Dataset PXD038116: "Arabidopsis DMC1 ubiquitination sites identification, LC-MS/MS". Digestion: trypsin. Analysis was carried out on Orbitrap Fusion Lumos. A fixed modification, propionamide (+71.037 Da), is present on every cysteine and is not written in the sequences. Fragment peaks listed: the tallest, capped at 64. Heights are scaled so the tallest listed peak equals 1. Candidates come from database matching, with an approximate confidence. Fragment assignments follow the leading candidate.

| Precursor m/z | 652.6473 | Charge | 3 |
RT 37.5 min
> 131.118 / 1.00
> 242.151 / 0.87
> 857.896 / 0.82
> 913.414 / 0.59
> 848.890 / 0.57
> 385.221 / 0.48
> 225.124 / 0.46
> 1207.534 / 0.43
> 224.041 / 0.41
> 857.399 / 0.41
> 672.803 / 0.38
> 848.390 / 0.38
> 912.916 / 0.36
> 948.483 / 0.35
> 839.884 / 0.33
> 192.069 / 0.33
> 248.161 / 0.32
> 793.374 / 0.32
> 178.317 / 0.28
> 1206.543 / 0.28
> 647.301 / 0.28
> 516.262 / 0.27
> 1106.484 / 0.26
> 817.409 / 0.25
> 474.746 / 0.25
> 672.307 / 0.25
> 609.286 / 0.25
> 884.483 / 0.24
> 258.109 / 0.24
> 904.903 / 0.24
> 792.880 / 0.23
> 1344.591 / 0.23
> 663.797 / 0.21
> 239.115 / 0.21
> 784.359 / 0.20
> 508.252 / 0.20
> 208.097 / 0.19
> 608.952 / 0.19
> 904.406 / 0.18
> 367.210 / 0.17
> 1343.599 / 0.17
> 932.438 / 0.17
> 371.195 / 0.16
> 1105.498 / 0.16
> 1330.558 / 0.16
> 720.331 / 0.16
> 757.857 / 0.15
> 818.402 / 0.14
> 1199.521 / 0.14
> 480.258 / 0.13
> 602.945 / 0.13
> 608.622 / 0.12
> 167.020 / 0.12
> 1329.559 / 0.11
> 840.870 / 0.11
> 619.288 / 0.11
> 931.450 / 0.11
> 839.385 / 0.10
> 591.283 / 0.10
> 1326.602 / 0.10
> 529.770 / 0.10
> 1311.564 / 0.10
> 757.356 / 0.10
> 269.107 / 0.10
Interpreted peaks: 248.161 (y2) | 385.221 (y3) | 516.262 (y4) | 647.301 (y5) | 817.409 (y7) | 932.438 (y8) | 1106.484 (y9) | 1207.534 (y10) | 1344.591 (y11) | 672.803 (y11^2) | 757.857 (y13^2) | 793.374 (y14^2) | 857.896 (y15^2) | 242.151 (b2) | 371.195 (b3) | 367.210 (y3-H2O) | 663.797 (y11-H2O^2) | 720.331 (y12-H2O^2) | 784.359 (y14-H2O^2) | 848.890 (y15-H2O^2) | 912.916 (y16-H2O^2) | 913.414 (y16-NH3^2) | 225.124 (b2-NH3) | 239.115 (int. HT) | 258.109 (int. QE) | 269.107 (int. MH)
Peptide call: LQEAGIHTCN[Deamidated]GLMMHTK (confidence 95%)
Modified residues: deamidation on N10 | Molecular formula: C81H134N24O26S3 | Monoisotopic mass: 1954.9063 Da | Mass error: +7.0 ppm | Explained intensity: 51% | Backbone bonds with an ion: 12 of 16 | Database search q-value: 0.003 | Order not fixed by the main ion series: L1-Q2, G5-I6, G11-L12, T16-K17